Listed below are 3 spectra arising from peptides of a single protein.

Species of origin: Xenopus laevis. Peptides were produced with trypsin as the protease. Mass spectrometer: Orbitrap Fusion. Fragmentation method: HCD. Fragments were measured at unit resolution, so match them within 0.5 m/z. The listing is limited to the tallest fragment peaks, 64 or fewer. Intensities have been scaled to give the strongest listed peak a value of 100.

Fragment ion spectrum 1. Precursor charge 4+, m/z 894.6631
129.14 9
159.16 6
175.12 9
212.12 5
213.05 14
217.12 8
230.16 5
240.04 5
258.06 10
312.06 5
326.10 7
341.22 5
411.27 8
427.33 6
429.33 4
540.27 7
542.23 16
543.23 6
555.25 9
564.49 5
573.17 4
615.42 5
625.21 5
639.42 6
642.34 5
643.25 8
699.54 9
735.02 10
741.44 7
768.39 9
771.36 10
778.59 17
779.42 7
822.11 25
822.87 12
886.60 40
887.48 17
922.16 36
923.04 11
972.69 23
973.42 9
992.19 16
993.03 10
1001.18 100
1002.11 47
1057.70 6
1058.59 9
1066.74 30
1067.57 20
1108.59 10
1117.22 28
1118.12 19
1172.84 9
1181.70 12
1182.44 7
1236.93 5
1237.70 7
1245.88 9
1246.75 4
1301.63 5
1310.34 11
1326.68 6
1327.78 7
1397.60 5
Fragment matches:
y1: 175.12
y2: 312.06
y3: 411.27
y4: 540.27
y5: 639.42
y6: 768.39
y11: 1326.68
y12: 1397.60
y12++: 699.54
y13++: 735.02
y14++: 778.59
y15++: 822.11
y16++: 886.60
y17++: 922.16
y18++: 972.69
y19++: 1001.18
y20++: 1066.74
y21++: 1117.22
y22++: 1181.70
y23++: 1245.88
y24++: 1310.34
b2: 217.12
b4: 429.33
b5: 542.23
b6: 643.25
b7: 771.36
y19-H2O++: 992.19
y20-H2O++: 1057.70
b6-H2O: 625.21
b5 isotope: 543.23
Suggested sequence: TDPDLTQSVEQETMGTAESSAASDKVEEVEVHR
Chance of being right: 99%

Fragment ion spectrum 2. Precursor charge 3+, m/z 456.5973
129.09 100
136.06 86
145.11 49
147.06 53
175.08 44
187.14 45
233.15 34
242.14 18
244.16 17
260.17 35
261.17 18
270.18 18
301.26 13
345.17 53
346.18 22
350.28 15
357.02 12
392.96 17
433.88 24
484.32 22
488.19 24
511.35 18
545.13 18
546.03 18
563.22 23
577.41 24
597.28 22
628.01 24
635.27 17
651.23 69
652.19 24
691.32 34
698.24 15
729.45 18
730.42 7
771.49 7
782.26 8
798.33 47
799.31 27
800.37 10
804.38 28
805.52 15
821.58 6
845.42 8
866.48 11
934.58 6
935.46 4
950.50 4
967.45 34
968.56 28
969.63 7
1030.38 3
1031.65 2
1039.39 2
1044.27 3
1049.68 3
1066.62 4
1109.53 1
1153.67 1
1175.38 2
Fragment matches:
y1: 147.06
y2: 260.17
y5: 563.22
y6: 691.32
y7: 804.38
y8: 967.45
y8++: 484.32
y9: 1066.62
y10: 1153.67
y10++: 577.41
y11++: 628.01
b8: 934.58
b9++: 511.35
y1-H2O: 129.09
y2-H2O: 242.14
y5-H2O: 545.13
y8-NH3: 950.50
a2: 187.14
immonium Y: 136.06
y7 isotope: 805.52
b8 isotope: 935.46
Suggested sequence: ITSVYLKESSLK
Chance of being right: 99%

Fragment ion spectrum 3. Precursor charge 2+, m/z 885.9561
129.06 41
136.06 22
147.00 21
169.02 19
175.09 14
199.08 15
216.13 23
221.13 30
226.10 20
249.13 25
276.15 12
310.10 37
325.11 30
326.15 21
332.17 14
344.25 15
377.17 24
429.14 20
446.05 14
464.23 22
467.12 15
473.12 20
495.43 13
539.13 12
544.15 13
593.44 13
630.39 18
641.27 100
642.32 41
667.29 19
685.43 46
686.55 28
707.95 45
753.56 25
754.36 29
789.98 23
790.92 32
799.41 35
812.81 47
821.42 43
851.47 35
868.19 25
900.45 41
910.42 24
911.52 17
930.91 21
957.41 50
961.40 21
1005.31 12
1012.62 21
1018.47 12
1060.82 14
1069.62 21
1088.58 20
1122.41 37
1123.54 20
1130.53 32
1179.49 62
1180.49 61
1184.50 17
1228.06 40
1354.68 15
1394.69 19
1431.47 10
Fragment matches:
y1: 147.00
y2: 310.10
y3: 473.12
y4: 544.15
y5: 641.27
y6: 754.36
y8: 910.42
y10: 1122.41
y11: 1179.49
y13: 1394.69
b2: 249.13
b3: 377.17
b4: 464.23
b11: 1130.53
b15++: 812.81
y1-H2O: 129.06
b4-H2O: 446.05
b9-H2O: 900.45
a2: 221.13
immonium Y: 136.06
y5 isotope: 642.32
y8 isotope: 911.52
y10 isotope: 1123.54
Suggested sequence: TFQSKGPDGVLPAYYK
Chance of being right: 99%

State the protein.
Biotin--protein ligase (hlcs.L, A0A1L8HCG6).

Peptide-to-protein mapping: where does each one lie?
ITSVYLKESSLK (172-183), TDPDLTQSVEQETMGTAESSAASDKVEEVEVHR (199-231), TFQSKGPDGVLPAYYK (778-793).

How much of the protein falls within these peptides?
Of the 853 residues in the protein, the peptides cover 61, or 7%.